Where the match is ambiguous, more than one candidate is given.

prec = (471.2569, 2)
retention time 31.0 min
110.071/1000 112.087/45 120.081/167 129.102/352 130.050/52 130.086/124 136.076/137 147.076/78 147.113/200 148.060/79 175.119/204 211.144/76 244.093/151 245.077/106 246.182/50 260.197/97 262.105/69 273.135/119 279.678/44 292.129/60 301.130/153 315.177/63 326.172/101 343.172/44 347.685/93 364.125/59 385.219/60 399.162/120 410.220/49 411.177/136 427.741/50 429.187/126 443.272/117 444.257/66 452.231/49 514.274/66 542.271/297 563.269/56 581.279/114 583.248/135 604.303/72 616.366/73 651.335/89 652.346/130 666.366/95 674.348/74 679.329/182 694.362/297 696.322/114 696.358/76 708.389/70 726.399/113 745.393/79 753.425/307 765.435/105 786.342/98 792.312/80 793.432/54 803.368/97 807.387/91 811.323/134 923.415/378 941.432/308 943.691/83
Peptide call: STHEQLVK
Confidence: strong, 95%
Other contenders: -
PTMs: none
Matched intensity: 28%
Cleavages seen: 6 of 7
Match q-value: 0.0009
Measured neutral mass: 940.499 Da
Cleavage: one end was not made by the enzyme
Order not shown by the fragments: E4-Q5
Annotated peaks:
* 110.071 = imm(H)
* 129.102 = y1-18
* 130.086 = y1-17
* 147.113 = y1
* 246.182 = y2
* 292.129 = b5^2
* 427.741 = y7^2
* 583.248 = b5
* 616.366 = y5
* 753.425 = y6

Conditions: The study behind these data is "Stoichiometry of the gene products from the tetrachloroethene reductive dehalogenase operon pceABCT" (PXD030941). The protease used was trypsin. The measurements were made on Orbitrap Exploris 480.